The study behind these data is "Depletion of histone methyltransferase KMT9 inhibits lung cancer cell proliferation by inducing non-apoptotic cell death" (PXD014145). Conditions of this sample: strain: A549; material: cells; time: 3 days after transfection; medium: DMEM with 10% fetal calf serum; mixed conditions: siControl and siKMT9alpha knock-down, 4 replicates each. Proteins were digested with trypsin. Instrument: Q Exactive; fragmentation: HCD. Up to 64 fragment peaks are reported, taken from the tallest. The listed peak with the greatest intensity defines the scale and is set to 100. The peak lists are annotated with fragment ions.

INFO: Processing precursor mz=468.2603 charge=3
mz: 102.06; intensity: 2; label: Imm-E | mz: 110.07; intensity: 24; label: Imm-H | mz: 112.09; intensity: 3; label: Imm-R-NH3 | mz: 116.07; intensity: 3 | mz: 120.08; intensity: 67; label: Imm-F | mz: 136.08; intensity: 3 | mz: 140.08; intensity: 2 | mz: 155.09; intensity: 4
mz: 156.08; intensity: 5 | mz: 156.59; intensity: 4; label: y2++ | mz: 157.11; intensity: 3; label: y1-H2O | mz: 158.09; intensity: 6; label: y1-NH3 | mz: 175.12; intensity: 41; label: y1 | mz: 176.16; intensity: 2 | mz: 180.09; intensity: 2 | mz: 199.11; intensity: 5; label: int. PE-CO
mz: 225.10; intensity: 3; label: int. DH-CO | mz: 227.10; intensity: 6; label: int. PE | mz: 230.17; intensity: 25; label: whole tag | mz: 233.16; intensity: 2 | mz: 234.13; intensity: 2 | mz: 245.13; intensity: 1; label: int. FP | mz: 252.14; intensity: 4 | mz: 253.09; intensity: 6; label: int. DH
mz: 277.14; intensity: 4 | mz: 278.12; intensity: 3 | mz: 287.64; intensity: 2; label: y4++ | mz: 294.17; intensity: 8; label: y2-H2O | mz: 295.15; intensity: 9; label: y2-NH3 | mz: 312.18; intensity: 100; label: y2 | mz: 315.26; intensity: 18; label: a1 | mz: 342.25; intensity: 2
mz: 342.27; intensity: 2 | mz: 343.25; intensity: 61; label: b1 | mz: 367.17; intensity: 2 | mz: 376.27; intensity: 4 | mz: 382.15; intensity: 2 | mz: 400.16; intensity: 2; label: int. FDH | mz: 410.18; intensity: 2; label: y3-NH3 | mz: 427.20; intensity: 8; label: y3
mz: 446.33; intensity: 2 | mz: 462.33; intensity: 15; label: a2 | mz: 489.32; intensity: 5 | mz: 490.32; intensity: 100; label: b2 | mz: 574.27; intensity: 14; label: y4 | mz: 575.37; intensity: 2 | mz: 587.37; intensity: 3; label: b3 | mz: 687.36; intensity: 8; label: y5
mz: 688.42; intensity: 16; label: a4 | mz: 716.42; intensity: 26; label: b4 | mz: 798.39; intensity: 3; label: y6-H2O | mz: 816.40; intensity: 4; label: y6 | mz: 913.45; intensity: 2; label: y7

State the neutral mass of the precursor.
In daltons, 1401.759, from (m/z − 1.00728) × 3.

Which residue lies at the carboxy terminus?
R (arginine).

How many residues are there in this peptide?
Number of residues: 9.

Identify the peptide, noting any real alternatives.
[+229.1629]-LFPELFDHR [firm]